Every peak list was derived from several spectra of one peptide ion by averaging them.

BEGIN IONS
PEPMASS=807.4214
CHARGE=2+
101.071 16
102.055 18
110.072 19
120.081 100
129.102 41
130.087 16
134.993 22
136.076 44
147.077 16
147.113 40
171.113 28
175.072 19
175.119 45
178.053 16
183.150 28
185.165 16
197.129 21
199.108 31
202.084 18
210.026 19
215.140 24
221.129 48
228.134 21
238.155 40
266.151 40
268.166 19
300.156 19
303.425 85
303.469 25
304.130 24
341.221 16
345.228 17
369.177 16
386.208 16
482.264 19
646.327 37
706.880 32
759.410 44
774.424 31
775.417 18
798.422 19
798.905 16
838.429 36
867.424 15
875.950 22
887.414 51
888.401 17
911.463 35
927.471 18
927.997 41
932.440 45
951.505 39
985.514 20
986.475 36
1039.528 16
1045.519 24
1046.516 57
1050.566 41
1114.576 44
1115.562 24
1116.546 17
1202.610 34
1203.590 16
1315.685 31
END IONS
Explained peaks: y1 175.119, y3 345.228, y7 838.429, y8 951.505, y9 1114.576, b2 199.108, b3 300.156, y7-CH4SO 774.424, y9-CH4SO 1050.566, b4-H2O 369.177, b5-H2O 482.264, a2 171.113, p-CH4SO++ 775.417, p-H2O++ 798.422, p-NH3++ 798.905, imm. Q 101.071, imm. F 120.081, imm. Y 136.076, y9 iso1 1115.562
Proposed peptide: TPTSLYLAM(+15.99)QFGIR, 0.99
Formula: C73H116N18O21S
Calculated mass: 1612.8283 Da
Intensity explained: 32%
Bonds covered: 7 of 13
Source protein: Phosphoenolpyruvate synthase regulatory protein (ppsR, P0A8A4)

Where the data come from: The sample is from Escherichia coli. Fragmentation was carried out by HCD.